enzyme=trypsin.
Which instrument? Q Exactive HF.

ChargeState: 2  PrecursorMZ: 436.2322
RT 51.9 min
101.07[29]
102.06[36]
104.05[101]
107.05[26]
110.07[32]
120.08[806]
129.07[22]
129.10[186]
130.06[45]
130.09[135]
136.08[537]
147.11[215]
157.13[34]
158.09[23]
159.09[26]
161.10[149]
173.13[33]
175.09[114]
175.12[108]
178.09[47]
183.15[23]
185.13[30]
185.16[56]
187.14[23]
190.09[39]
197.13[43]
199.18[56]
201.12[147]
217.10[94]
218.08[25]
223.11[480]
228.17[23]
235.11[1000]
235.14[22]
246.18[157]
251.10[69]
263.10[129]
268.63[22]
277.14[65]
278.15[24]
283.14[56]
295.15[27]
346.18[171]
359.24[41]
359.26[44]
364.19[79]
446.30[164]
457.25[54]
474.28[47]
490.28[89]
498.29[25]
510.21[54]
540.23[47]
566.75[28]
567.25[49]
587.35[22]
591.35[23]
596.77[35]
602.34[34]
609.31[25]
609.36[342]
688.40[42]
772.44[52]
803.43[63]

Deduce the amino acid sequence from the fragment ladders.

The precursor ion (m/z 436.2322, charge 2+) has a neutral mass of 870.450 Da.

The y series is read from the C-terminus and starts from water plus a proton (19.018):
y1 147.11: +128.09 = K
y2 246.18: +99.07 = V
y3 359.26: +113.08 = L/I
y4 446.30: +87.04 = S
y5 609.36: +163.06 = Y
Delta (MH+ - last y): 262.10 = a gap, perhaps D + F, or M + M

What the steps support is (262.10 Da)YSLVK; they leave the rest open. Each L may be isoleucine.

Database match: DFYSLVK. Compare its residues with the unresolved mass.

262.10 = DF (calculated 262.095)
The whole peptide comes to 870.449 Da, against 870.450 measured.

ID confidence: 0.99
Ion assignments: [(120.08, "Imm-F"), (129.10, "y1-H2O"), (130.09, "y1-NH3"), (136.08, "Imm-Y"), (147.11, "y1"), (173.13, "int(SL-CO)"), (201.12, "int(SL)"), (223.11, "int(YS-CO)"), (228.17, "y2-H2O"), (235.11, "a2"), (246.18, "y2"), (251.10, "int(YS)"), (263.10, "b2"), (346.18, "int(YSL-H2O)"), (359.26, "y3"), (364.19, "int(YSL)"), (446.30, "y4"), (591.35, "y5-H2O"), (609.36, "y5")]